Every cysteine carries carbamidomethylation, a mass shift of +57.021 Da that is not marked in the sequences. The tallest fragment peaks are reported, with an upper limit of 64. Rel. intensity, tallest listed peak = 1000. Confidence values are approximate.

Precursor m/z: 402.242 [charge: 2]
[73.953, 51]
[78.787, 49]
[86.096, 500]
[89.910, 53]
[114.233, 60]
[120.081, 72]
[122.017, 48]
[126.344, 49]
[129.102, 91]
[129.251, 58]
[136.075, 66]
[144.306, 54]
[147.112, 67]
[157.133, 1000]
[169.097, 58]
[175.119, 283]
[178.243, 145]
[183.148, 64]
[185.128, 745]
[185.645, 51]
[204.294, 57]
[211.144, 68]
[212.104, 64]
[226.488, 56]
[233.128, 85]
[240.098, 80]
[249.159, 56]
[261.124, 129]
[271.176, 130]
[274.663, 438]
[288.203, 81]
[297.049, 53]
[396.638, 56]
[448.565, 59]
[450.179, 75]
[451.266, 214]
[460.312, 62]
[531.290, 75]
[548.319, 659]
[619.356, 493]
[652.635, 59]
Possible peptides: {"ALAPYIR": 0.99}
Chemical formula: C38H62N10O9; Monoisotopic mass: 802.4701 Da; Protein: 3-deoxy-manno-octulosonate cytidylyltransferase (kdsB, A0AAD1BKP8); Position in protein: 158-164; Protein's organism: Prevotella intermedia; Measured neutral mass: 802.469 Da
Annotated peaks:
175.119 y1
288.203 y2
451.266 y3
548.319 y4
274.663 y4^2+
619.356 y5
185.128 b2
271.176 y2-NH3
531.290 y4-NH3
157.133 a2
169.097 internal-AP
233.128 internal-PY-CO
261.124 internal-PY
86.096 immonium L/I
136.075 immonium Y

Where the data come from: The sample comes from Prevotella intermedia ATCC 25611 = DSM 20706. Sample conditions: strain: ATCC 25611; medium: brain-heart infusion and tryptic soy broth with hemin, vitamin K and cysteine; time: 24 h growth. The protein sample was treated with trypsin for digestion. Data were collected on Orbitrap Fusion Lumos.